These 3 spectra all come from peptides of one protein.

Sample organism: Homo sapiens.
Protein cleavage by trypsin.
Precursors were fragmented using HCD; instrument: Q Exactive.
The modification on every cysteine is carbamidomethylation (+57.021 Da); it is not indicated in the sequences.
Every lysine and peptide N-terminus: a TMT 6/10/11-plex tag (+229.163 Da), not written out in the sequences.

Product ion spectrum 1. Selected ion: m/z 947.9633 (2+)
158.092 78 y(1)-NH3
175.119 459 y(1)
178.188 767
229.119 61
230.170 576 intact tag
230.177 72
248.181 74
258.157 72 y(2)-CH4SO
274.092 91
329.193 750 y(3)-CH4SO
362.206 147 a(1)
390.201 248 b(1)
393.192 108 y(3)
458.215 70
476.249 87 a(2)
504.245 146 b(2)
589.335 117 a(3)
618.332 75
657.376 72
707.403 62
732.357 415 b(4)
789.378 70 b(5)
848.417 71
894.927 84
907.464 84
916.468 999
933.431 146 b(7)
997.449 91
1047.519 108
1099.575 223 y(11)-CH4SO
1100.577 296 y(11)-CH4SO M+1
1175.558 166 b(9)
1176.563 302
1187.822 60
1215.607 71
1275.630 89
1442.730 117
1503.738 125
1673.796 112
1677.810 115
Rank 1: CNLDGSGLEVIDAM[Oxidation]R, probability 99%

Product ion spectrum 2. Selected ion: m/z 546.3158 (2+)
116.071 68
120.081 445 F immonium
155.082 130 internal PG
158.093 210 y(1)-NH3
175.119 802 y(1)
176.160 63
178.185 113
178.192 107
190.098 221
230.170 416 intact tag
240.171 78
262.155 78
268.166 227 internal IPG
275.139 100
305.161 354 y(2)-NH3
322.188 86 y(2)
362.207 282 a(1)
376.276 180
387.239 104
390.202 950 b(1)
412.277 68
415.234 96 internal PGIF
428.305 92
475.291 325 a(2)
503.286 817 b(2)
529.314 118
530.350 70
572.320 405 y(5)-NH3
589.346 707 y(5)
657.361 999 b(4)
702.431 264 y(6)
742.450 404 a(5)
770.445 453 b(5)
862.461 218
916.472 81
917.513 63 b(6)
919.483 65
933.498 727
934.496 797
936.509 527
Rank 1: CIPGIFR, probability 98%

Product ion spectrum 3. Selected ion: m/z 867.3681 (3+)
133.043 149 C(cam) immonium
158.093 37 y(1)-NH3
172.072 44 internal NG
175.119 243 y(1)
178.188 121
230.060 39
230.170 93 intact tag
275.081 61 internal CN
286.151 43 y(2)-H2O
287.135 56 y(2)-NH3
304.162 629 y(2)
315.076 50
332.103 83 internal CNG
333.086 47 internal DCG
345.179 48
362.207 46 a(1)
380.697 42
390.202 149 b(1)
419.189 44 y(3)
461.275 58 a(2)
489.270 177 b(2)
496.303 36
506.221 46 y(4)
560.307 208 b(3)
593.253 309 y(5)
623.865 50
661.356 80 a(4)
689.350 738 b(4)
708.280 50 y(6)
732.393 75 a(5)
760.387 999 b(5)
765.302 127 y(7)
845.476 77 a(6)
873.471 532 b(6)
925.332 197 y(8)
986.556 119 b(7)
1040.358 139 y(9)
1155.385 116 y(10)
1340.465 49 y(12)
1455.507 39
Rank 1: CVAEALLCNGQDDCGDSSDER, probability 99%

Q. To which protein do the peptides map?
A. Prolow-density lipoprotein receptor-related protein 1 (LRP1, Q07954).